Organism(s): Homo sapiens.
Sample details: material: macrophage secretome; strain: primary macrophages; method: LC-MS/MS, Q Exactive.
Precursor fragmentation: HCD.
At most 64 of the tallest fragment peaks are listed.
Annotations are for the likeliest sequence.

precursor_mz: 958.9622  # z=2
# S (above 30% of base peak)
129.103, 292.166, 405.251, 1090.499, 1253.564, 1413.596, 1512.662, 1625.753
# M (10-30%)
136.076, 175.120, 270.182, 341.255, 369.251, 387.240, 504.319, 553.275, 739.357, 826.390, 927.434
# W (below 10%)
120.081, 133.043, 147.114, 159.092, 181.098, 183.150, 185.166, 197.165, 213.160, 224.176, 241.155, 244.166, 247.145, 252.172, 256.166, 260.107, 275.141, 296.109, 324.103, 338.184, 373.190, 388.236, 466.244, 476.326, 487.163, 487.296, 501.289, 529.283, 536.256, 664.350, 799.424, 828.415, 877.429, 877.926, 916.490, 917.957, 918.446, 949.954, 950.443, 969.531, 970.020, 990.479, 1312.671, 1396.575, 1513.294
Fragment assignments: 175.12 y1 +R | 338.18 y2 +Y | 466.24 y3 +Q | 553.28 y4 +S | 739.36 y5 +W | 826.39 y6 +S | 927.43 y7 +T | 1090.50 y8 +Y | 1253.56 y9 +Y | 1413.60 y10 +C(cam) | 1512.66 y11 +V | 1625.75 y12 +L | 877.43 y13++ +K | 292.17 b2 +YK | 405.25 b3 +L | 504.32 b4 +V | 664.35 b5 +C(cam) | 990.48 b7 +YY | 1396.58 y10-NH3 | 275.14 b2-NH3 | 387.24 b3-H2O | 487.30 b4-NH3 | 476.33 a4 | 949.95 prec-H2O++ | 950.44 prec-NH3++ | 185.17 int. LV-CO | 213.16 int. LV | 260.11 int. VC(cam) | 296.11 int. C(cam)Y-CO | 324.10 int. C(cam)Y | 341.26 int. KLV | 373.19 int. LVC(cam) | 487.16 int. C(cam)YY | 501.29 int. KLVC(cam) | 536.26 int. LVC(cam)Y | 133.04 C(cam) immonium | 136.08 Y immonium | 159.09 W immonium | 877.93 y13++ isotope
Match: YKLVC(cam)YYTSWSQYR
ID confidence: confident, 99%
Mods: carbamidomethylation on C5
Theoretical neutral mass: 1915.8927 Da
Cleavages seen: 13 of 13
From protein: Chitinase-3-like protein 1 (CHI3L1, P36222)
Taxon: Homo sapiens
Neutral mass: 1915.910 Da